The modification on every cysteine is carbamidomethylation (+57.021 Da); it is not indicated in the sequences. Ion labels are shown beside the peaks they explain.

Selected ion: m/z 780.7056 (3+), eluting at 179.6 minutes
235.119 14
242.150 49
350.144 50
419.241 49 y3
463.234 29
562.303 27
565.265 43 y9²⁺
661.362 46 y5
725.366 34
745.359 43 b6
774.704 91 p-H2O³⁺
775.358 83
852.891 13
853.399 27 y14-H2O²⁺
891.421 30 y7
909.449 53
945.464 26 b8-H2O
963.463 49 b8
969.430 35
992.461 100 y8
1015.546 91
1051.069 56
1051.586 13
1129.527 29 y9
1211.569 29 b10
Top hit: RFSPEQFAFTHTDDLEPFR, 0.90
Formula: C107H150N28O32 | Error: -0.9 ppm | Share of listed intensity explained: 51% | Bond coverage: 7 of 18 | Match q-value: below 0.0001 | Protein's organism: Pseudomonas putida | Precursor neutral mass: 2339.095 Da

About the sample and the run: In terms of species, the sample is from Pseudomonas putida KT2440. Recorded for this sample: strain: PaW85 (KT2440 isogenic); material: whole cells; genotype: wild type; medium: M9 glucose + casamino acids; time: mid-log phase. Digested with trypsin. Data acquired on LTQ Orbitrap XL.